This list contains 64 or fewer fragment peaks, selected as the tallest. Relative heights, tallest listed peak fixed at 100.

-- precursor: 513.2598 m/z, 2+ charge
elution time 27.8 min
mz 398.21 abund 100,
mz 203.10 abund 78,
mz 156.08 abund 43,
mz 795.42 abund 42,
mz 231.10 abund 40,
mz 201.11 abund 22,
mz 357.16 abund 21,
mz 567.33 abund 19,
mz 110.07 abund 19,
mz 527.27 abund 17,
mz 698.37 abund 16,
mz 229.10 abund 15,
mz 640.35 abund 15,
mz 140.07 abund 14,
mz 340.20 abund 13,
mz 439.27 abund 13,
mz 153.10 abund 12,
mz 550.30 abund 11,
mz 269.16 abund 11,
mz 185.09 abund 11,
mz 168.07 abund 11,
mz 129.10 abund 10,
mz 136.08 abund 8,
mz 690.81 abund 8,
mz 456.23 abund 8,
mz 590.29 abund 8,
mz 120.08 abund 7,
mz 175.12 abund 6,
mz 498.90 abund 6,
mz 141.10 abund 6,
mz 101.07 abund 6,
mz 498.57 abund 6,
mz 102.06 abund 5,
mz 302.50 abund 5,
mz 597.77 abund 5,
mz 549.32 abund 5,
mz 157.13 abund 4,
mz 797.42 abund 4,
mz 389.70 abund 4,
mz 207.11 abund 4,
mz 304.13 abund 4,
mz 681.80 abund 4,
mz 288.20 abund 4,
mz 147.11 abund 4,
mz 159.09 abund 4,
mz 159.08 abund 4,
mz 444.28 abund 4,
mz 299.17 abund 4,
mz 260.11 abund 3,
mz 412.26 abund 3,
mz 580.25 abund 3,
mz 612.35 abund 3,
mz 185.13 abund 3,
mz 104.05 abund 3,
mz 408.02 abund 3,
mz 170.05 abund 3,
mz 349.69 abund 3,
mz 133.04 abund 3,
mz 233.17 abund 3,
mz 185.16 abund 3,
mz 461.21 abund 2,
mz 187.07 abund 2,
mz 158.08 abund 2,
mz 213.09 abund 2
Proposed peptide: TEPMQVALH
Confidence in the match: 99%
Modifications: none
Intensity explained: 74%
Bond coverage: 7 of 8
From protein: von Willebrand factor (VWF, P04275)
Location: 2779-2787
Neutral mass: 1024.505 Da
Order not fixed by the main ion series: T1-E2
Interpreted peaks: 156.08 -> y1 | 269.16 -> y2 | 340.20 -> y3 | 439.27 -> y4 | 567.33 -> y5 | 698.37 -> y6 | 349.69 -> y6²⁺ | 795.42 -> y7 | 398.21 -> y7²⁺ | 231.10 -> b2 | 550.30 -> y5-NH3 | 389.70 -> y7-NH3²⁺ | 213.09 -> b2-H2O | 203.10 -> a2 | 157.13 -> int AL-CO | 185.13 -> int AL | 201.11 -> int PM-CO | 229.10 -> int PM | 260.11 -> int MQ | 299.17 -> int QVA | 357.16 -> int PMQ | 412.26 -> int QVAL | 456.23 -> int PMQV | 527.27 -> int PMQVA | 640.35 -> int PMQVAL | 101.07 -> imm Q | 102.06 -> imm E | 104.05 -> imm M | 110.07 -> imm H

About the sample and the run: Sample origin: Homo sapiens. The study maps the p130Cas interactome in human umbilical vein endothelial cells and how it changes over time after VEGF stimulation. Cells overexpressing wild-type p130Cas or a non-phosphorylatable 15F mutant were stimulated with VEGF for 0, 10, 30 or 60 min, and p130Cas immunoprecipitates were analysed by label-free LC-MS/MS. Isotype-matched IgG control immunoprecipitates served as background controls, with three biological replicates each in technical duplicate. Conditions of this sample: strain: HUVEC; material: endothelial cell lysate immunoprecipitate; treatment: VEGF; time: 60 min; extract: control IP (mouse IgG); method: nanoLC-MS/MS Q Exactive, label-free DDA. The peptide ions were fragmented by HCD.